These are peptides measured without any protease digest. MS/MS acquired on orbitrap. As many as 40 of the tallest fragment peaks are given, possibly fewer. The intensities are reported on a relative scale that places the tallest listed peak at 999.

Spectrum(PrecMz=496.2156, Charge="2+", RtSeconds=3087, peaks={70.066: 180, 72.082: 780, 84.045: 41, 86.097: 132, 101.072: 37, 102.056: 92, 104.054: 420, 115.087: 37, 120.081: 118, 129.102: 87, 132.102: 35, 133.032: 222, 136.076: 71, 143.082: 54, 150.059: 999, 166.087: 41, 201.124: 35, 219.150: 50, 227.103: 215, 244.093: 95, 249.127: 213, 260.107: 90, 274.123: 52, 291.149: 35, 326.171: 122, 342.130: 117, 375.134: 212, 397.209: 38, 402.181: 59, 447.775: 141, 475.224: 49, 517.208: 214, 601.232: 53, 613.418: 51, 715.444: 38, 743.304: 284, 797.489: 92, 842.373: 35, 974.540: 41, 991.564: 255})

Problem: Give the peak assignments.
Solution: 70.066: imm. P | 72.082: imm. V | 84.045: imm. E-H2O | 101.072: imm. Q | 102.056: imm. E | 104.054: imm. M | 115.087: a2 | 143.082: b2 | 150.059: y1 | 227.103: int. PE | 244.093: int. QD | 249.127: y2 | 260.107: int. MQ | 274.123: b3 | 326.171: int. PEV | 342.130: int. DPE | 375.134: int. MQD | 402.181: b4 | 475.224: y4 | 517.208: b5 | 743.304: b7 | 842.373: b8

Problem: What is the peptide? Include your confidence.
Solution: AAMQDPEVM (prob. 99%)